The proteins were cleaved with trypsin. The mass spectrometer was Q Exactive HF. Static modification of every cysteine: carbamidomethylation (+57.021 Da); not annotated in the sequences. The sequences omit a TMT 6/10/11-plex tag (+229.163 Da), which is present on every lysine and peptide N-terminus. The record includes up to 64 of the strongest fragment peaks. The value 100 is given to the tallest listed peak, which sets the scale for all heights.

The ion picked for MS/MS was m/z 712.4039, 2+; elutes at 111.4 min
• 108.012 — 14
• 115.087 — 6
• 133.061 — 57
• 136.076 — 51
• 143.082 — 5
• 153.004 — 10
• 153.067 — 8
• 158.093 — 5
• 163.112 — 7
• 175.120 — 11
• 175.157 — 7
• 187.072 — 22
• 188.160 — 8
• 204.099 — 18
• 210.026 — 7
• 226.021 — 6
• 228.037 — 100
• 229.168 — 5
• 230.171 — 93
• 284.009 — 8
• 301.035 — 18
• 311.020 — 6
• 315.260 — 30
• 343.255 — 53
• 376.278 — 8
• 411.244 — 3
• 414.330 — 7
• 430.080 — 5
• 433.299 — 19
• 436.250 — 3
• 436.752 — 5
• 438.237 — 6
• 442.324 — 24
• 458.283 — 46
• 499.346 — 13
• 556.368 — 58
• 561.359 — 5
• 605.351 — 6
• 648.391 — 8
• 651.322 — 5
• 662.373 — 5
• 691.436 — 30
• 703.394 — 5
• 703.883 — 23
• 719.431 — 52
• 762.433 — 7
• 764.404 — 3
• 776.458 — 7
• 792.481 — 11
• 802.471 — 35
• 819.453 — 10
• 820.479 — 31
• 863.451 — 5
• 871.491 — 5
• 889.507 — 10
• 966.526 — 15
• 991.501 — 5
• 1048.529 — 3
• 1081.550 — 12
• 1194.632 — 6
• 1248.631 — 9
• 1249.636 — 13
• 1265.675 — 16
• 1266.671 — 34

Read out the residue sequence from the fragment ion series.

For the precursor at m/z 712.4039 in charge state 2+, the neutral mass is 1422.793 Da.

Starting from water plus a proton (19.018), the y series reads from the C-terminus:
y1 376.278: +357.260 = K(+229.16)
y2 433.299: +57.021 = G
y3 561.359: +128.060 = Q
y4 648.391: +87.032 = S
y5 762.433: +114.042 = N
y6 819.453: +57.020 = G
y7 966.526: +147.073 = F
y8 1081.550: +115.024 = D
What remains between the final y ion and the whole peptide (MH+)? 342.25 = L/I with the terminal +229.16

For the b series, read from the N-terminus and start from a proton (1.007):
b1 343.255: +342.248 = L/I with the terminal +229.16
b2 458.283: +115.028 = D
b3 605.351: +147.068 = F
b4 662.373: +57.022 = G
b6 863.451: +201.078 = possibly N + S (order not shown)
b7 991.501: +128.050 = Q
b8 1048.529: +57.028 = G
From the last b ion up to MH+ less water: 357.26 = K(+229.16)

The peptide comes out as LDFGNSQGK, calculated mass 1422.787 Da. The masses do not tell L from I, so that choice is not read from the ladders.

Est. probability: 99%
What each peak is: cleaved tag 230.171, a1 315.260, b1 343.255, y1 376.278, y2 433.299, b2 458.283, y3 561.359, b3 605.351, y4 648.391, b4 662.373, precursor-H2O++ 703.394, precursor-NH3++ 703.883, y5 762.433, y6 819.453, b6 863.451, y7 966.526, b7 991.501, b8 1048.529, y8 1081.550